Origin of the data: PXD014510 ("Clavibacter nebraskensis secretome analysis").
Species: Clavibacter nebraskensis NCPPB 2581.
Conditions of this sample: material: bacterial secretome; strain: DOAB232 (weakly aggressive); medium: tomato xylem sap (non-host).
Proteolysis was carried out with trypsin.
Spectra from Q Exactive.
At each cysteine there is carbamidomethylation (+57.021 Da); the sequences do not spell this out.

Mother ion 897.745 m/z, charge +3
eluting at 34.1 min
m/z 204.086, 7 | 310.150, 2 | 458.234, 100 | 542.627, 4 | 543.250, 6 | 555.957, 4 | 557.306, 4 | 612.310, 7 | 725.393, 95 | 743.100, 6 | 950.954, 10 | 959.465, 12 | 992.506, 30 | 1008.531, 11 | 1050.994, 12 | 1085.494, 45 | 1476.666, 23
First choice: ATHYSLGTGNTIANGNCSM[Oxidation]PAVPADR, 60%
Peak assignments: 310.150 -> b3 | 458.234 -> y4 | 543.250 -> b11-H2O^2 | 557.306 -> y5 | 725.393 -> y7 | 959.465 -> y9 | 1085.494 -> b11-H2O